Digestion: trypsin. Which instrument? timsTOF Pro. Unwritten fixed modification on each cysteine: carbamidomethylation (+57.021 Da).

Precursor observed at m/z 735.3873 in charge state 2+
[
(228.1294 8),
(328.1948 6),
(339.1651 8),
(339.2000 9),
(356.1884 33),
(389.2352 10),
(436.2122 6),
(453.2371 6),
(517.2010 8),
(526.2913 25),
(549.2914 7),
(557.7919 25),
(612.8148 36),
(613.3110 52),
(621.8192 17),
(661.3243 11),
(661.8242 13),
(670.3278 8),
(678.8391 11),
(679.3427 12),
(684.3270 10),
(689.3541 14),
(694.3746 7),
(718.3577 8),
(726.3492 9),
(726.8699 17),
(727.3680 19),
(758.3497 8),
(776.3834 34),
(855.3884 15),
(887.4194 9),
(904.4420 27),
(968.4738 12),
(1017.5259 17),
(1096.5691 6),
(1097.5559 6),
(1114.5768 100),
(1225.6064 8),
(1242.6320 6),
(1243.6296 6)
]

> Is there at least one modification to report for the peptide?
None.

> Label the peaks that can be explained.
228.1294 b2, 328.1948 a3, 339.1651 b3-NH3, 339.2000 internal-QPL, 356.1884 b3, 389.2352 y3, 436.2122 b4-NH3, 453.2371 b4, 517.2010 internal-SYHE, 526.2913 y4, 549.2914 b5-NH3, 557.7919 y9 2+, 612.8148 y10-H2O 2+, 613.3110 y10-NH3 2+, 621.8192 y10 2+, 670.3278 y11-NH3 2+, 678.8391 y11 2+, 679.3427 y11 2+ M+1, 689.3541 y5, 694.3746 b6, 726.3492 internal-PLQSYH, 726.8699 parent-NH3 2+, 727.3680 parent-NH3 2+ M+1, 776.3834 y6, 887.4194 y7-NH3, 904.4420 y7, 1017.5259 y8, 1096.5691 y9-H2O, 1097.5559 y9-NH3, 1114.5768 y9, 1225.6064 y10-NH3, 1242.6320 y10, 1243.6296 y10 M+1

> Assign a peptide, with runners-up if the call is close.
LNQPLQSYHELK, probability 0.99

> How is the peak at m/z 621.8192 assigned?
m/z 621.8192 is due to y10 2+, that is, the last 10 residues (QPLQSYHELK), charge 2+.

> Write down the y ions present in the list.
y3, y4, y5, y6, y7, y8, y9, y10 and y11.